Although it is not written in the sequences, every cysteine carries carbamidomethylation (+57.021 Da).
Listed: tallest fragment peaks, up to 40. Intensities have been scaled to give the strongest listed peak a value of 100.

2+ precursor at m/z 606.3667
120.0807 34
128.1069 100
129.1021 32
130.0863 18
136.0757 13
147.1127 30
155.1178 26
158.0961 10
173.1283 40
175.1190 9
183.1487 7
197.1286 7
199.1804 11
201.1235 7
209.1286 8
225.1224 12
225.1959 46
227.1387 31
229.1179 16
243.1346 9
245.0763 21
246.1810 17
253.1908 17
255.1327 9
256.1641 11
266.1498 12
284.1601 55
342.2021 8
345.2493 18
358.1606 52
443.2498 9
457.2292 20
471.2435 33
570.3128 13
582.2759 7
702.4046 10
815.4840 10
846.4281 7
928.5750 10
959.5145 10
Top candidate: [Acetyl]-LQIIDEIVVK, highly likely
Mods: acetylation on the N-terminus | Elemental formula: C56H98N12O17 | Explained intensity: 53% | Cleavages seen: 6 of 9 | From protein: Oligopeptide/dipeptide ABC transporter, periplasmic peptide-binding protein (TDE_0398, Q73QP5) | Taxon: Treponema denticola | Neutral mass: 1210.719 Da | Order not fixed by the main ion series: L1-Q2, D5-I7
Assignments:
128.1069	a1
129.1021	y1-H2O
130.0863	y1-NH3
147.1127	y1
246.1810	y2
256.1641	a2
266.1498	b2-H2O
284.1601	b2
342.2021	int IID
345.2493	y3
358.1606	int IDE
457.2292	int DEIV
471.2435	int IIDE
702.4046	y6
815.4840	y7
928.5750	y8

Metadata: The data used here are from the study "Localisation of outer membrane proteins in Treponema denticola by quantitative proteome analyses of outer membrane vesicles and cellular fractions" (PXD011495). Source organism: Treponema denticola ATCC 35405. Label-free proteomics of Treponema denticola outer membrane vesicles and cellular fractions to localise outer membrane proteins and lipoproteins. Whole cell samples are compared with other fractions across replicates. The peptides come from proteins digested with trypsin. MS instrument: Q Exactive.